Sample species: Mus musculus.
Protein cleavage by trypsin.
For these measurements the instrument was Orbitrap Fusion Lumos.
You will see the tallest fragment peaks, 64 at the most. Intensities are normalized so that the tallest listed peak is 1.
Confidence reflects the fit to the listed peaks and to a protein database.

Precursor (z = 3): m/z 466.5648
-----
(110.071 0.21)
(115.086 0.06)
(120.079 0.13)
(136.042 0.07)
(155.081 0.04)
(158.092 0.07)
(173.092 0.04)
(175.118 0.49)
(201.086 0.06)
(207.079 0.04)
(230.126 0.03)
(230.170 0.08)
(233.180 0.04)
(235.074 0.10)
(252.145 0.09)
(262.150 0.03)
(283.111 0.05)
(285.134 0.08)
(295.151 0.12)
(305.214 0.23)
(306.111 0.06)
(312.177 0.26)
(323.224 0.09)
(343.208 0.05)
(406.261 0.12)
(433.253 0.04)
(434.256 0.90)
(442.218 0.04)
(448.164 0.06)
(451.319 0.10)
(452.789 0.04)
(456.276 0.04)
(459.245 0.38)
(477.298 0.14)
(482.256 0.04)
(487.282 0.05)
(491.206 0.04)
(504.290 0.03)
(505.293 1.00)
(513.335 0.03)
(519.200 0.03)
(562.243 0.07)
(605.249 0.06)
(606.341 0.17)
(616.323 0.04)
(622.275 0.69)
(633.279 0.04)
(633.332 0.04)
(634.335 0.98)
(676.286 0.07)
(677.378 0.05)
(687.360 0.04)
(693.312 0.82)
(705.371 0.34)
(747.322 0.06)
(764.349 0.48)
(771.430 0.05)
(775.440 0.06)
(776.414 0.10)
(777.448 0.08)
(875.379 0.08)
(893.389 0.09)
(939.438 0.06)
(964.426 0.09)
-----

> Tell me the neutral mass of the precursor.
Subtract 1.00728 from the m/z and multiply the result by 3: 1396.673 Da.

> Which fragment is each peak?
y1 +R at 175.12 | y2 +H at 312.18 | y3 +F at 459.25 | y3²⁺ at 230.13 | y4 +M[Dioxidation] at 622.28 | y5 +A at 693.31 | y6 +A at 764.35 | y7 +E at 893.39 | y8 +A at 964.43 | b1 +[TMTpro]-E at 434.26 | b2 +A at 505.29 | b3 +E at 634.34 | b4 +A at 705.37 | b5 +A at 776.41 | b6 +M[Dioxidation] at 939.44 | y1-NH3 at 158.09 | y2-NH3 at 295.15 | y3-NH3 at 442.22 | y4-NH3 at 605.25 | y5-NH3 at 676.29 | y6-NH3 at 747.32 | y7-H2O at 875.38 | b2-H2O at 487.28 | b3-H2O at 616.32 | b4-H2O at 687.36 | a1 at 406.26 | a2 at 477.30 | a3 at 606.34 | a4 at 677.38 | internal AE-CO at 173.09 | internal AE at 201.09 | internal AM[Dioxidation]-CO at 207.08 | internal AM[Dioxidation] at 235.07 | internal FH at 285.13 | internal AAM[Dioxidation] at 306.11 | internal M[Dioxidation]FH at 448.16 | internal AM[Dioxidation]FH at 519.20 | imm H at 110.07 | imm F at 120.08 | whole tag at 305.21

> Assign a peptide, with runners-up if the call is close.
[TMTpro]-EAEAAM[Dioxidation]FHR
Confidence: 90%
Alternative assignments: nothing close

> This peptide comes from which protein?
Isoform M1 of Pyruvate kinase PKM (Pkm, P52480-2), residues 384 to 392.

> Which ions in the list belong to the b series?
b1, b2, b3, b4, b5 and b6.

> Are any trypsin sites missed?
No.